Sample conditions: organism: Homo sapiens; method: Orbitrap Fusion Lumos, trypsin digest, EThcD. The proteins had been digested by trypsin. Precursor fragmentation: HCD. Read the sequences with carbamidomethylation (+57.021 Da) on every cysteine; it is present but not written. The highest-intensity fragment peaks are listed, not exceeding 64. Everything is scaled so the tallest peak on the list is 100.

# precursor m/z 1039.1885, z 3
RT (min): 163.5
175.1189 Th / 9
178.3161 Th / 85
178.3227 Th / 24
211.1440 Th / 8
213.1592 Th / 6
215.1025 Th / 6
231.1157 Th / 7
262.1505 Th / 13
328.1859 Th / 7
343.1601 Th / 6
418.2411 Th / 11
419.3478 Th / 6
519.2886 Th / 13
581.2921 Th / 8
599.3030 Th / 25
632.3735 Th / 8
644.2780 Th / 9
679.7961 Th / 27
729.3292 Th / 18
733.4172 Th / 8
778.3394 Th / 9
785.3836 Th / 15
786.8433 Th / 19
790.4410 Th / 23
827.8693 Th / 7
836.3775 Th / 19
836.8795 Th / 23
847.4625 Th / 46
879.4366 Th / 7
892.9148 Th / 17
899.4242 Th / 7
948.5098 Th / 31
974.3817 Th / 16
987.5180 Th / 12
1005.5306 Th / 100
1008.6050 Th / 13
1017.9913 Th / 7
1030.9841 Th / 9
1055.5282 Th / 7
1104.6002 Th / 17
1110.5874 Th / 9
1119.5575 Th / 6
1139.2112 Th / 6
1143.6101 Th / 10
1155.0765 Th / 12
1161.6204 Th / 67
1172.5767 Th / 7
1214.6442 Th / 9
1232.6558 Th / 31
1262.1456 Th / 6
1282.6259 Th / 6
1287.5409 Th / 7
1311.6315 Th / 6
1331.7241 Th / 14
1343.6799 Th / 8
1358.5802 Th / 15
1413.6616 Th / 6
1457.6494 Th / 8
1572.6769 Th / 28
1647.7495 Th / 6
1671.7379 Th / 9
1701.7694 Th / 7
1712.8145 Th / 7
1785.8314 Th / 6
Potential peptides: {"TTGPEIWNDTDGAVDVLVAGVGTGGTITGVSR": 0.50, "TTGPEIWNDTDGAVDVLVAGVGTGGTLTGVSR": 0.50}
Measured neutral mass: 3114.544 Da
Assigned peaks for the leading candidate:
mz,ion
175.1189,y1
262.1505,y2
418.2411,y4
519.2886,y5
632.3735,y6
733.4172,y7
790.4410,y8
847.4625,y9
948.5098,y10
1005.5306,y11
1104.6002,y12
1161.6204,y13
1232.6558,y14
1331.7241,y15
599.3030,b6
785.3836,b7
899.4242,b8
1287.5409,b12
1358.5802,b13
1457.6494,b14
1572.6769,b15
1671.7379,b16
987.5180,y11-H2O
1143.6101,y13-H2O
1214.6442,y14-H2O
581.2921,b6-H2O
213.1592,internal VL
215.1025,internal VD
328.1859,internal DVL
343.1601,internal DGAV